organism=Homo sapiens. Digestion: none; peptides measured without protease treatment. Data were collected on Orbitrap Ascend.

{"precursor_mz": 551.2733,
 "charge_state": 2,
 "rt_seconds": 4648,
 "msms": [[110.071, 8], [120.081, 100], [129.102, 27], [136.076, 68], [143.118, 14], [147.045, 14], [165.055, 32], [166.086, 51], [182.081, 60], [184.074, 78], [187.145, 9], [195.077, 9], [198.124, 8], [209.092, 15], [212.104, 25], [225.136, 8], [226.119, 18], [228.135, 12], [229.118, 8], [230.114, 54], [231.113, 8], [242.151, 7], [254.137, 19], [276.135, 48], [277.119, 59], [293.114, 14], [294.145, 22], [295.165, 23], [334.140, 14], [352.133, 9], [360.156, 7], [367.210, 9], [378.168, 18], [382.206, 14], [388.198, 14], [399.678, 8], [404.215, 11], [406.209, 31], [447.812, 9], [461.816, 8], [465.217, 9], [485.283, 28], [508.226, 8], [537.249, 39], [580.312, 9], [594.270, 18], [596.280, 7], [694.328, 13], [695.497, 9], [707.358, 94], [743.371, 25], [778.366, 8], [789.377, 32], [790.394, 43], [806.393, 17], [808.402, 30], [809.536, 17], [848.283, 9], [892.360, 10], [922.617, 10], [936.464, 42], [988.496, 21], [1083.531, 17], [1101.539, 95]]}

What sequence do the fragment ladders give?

For the precursor at m/z 551.2733 in charge state 2+, the neutral mass is 1100.532 Da.

Here is the b series, read from the N-terminus and starting from a proton (1.007):
b ion 406.209: +405.202 = a gap, not read here
b ion 537.249: +131.040 = M
b ion 594.270: +57.021 = G
b ion 707.358: +113.088 = L/I
b ion 808.402: +101.044 = T
b ion 936.464: +128.062 = Q
From the last b ion to the whole peptide (MH+ - H2O): 147.06 = F

Together the steps give <gap 405.202>MGLTQF, with each open stretch written as its mass. Each L may be isoleucine.

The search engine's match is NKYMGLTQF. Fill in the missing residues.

- NKY: calculated 405.201, observed 405.202
Peptide mass: 1100.532 Da (calculated).

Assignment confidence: 99%
Fragment ions: 166.086 y1, 294.145 y2, 406.209 b3, 537.249 b4, 594.270 b5, 707.358 b6, 808.402 b7, 936.464 b8, 276.135 y2-H2O, 277.119 y2-NH3, 378.168 y3-NH3, 225.136 b2-H2O, 226.119 b2-NH3, 388.198 b3-H2O, 790.394 b7-H2O, 1101.539 parent, 212.104 internal-TQ-H2O, 230.114 internal-TQ, 352.133 internal-YMG, 465.217 internal-YMGL, 120.081 imm(F), 136.076 imm(Y)